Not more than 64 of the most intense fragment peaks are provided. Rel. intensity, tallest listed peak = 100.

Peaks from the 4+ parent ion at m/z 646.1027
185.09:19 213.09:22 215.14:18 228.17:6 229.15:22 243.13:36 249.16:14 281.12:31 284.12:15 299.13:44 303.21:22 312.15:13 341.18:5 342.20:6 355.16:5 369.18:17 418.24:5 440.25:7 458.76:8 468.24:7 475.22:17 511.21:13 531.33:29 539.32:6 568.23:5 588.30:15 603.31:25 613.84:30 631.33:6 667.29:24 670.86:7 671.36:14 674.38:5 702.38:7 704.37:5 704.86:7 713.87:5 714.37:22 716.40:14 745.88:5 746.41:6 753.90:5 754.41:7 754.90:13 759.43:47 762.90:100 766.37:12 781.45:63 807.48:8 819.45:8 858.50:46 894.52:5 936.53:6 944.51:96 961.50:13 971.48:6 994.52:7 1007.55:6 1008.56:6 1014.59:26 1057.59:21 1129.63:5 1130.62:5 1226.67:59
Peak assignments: y2 = 303.21, y3 = 418.24, y4 = 531.33, y6 = 759.43, y7 = 858.50, y9 = 1014.59, y10 = 1129.63, y11 = 1226.67, y11^2 = 613.84, y12^2 = 670.86, y13^2 = 714.37, y14^2 = 762.90, y15^2 = 819.45, b2 = 243.13, b3 = 342.20, b7 = 781.45, b8 = 944.51, b9 = 1057.59, y14-18^2 = 753.90, a2 = 215.14, internal PS = 185.09, internal PD = 213.09, internal VK = 228.17, internal PSN-18 = 281.12, internal PSN = 299.13, internal PDV = 312.15, internal KPD = 341.18, internal PDGV = 369.18, internal VKPD = 440.25, internal PDGVV = 468.24, internal PDVY = 475.22, internal PSNPD = 511.21, internal PSNPDG = 568.23, internal PDVYL = 588.30
Match: IEVKPDVYLPSNPDGVVIDIDRK
Estimated probability: 0.99
Elemental formula: C116H189N29O37 | Calculated monoisotopic mass: 2580.3799 Da | Error: +0.7 ppm | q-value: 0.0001 | Protein: Phosphatidylinositol 4-kinase STT4 (STT4, P37297) | Species: Saccharomyces cerevisiae

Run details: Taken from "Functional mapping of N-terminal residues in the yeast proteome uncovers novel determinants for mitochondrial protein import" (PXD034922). Derived from Saccharomyces cerevisiae. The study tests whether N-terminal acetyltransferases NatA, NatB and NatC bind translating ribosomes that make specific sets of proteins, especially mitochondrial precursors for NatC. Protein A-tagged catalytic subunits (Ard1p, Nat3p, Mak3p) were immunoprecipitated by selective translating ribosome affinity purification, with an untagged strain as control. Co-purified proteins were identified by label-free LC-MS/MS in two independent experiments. Sample conditions: strain: BY4741; material: cells; genotype: NAT3-protein A tagged; treatment: bait Nat3p (NatB); extract: IgG affinity purification of translating ribosomes (sel-TRAP). Cleavage enzyme: trypsin. Precursors were fragmented using HCD; instrument: Q Exactive.